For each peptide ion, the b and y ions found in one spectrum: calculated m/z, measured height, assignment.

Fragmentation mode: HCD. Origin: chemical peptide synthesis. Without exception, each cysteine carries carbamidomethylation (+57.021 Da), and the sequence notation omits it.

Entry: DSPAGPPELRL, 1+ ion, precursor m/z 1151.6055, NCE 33
m=288.203 h=5 [y2]; m=401.287 h=19 [y3]; m=428.178 h=3 [b5];
m=525.230 h=2 [b6]; m=724.435 h=6 [y6]; m=751.326 h=1 [b8];
m=781.457 h=4 [y7]; m=852.494 h=1 [y8]; m=864.410 h=2 [b9];
m=949.547 h=7 [y9]; m=1020.511 h=4 [b10]; m=1036.579 h=100 [y10]

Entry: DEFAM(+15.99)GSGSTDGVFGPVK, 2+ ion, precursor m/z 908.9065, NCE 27
m=147.113 h=16 [y1]; m=245.077 h=43 [b2]; m=343.234 h=9 [y3];
m=392.145 h=52 [b3]; m=400.255 h=37 [y4]; m=463.182 h=41 [b4];
m=547.324 h=36 [y5]; m=610.218 h=15 [b5]; m=677.819 h=15 [y14 2+];
m=703.414 h=12 [y7]; m=713.338 h=15 [y15 2+]; m=786.872 h=9 [y16 2+];
m=818.441 h=11 [y8]; m=919.488 h=18 [y9]; m=1006.520 h=20 [y10];
m=1063.542 h=49 [y11]; m=1150.574 h=30 [y12]; m=1207.595 h=100 [y13];
m=1354.631 h=28 [y14]; m=1425.668 h=17 [y15]

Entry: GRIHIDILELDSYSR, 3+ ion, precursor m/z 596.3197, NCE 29
m=175.119 h=6 [y1]; m=232.640 h=4 [b4 2+]; m=262.151 h=4 [y2];
m=289.182 h=5 [b5 2+]; m=327.214 h=2 [b3]; m=346.696 h=100 [b6 2+];
m=403.238 h=83 [b7 2+]; m=425.214 h=7 [y3]; m=459.780 h=31 [b8 2+];
m=464.273 h=20 [b4]; m=491.746 h=2 [y8 2+]; m=512.246 h=33 [y4];
m=524.301 h=51 [b9 2+]; m=577.357 h=7 [b5]; m=580.843 h=5 [b10 2+];
m=627.273 h=58 [y5]; m=638.356 h=9 [b11 2+]; m=681.872 h=3 [b12 2+];
m=692.384 h=41 [b6]; m=740.357 h=55 [y6]; m=763.404 h=2 [b13 2+];
m=805.468 h=33 [b7]; m=869.400 h=68 [y7]; m=918.552 h=10 [b8];
m=982.484 h=27 [y8]; m=1047.595 h=14 [b9]; m=1095.568 h=6 [y9];
m=1210.595 h=7 [y10]

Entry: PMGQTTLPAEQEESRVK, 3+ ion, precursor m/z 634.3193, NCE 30
m=147.113 h=5 [y1]; m=229.101 h=28 [b2]; m=246.181 h=2 [y2];
m=286.122 h=10 [b3]; m=374.203 h=2 [y6 2+]; m=414.181 h=19 [b4];
m=438.233 h=9 [y7 2+]; m=489.314 h=17 [y4]; m=502.754 h=8 [y8 2+];
m=515.228 h=7 [b5]; m=538.273 h=2 [y9 2+]; m=586.799 h=100 [y10 2+];
m=616.276 h=13 [b6]; m=618.357 h=21 [y5]; m=643.341 h=16 [y11 2+];
m=693.865 h=17 [y12 2+]; m=729.360 h=33 [b7]; m=744.389 h=32 [y13 2+];
m=747.400 h=32 [y6]; m=808.418 h=7 [y14 2+]; m=836.929 h=100 [y15 2+];
m=875.458 h=33 [y7]; m=897.450 h=5 [b9]; m=902.449 h=51 [y16 2+];
m=1004.501 h=18 [y8]; m=1026.492 h=8 [b10]; m=1075.538 h=16 [y9];
m=1154.551 h=8 [b11]; m=1172.591 h=97 [y10]; m=1285.675 h=8 [y11];
m=1386.722 h=7 [y12]; m=1487.770 h=3 [y13]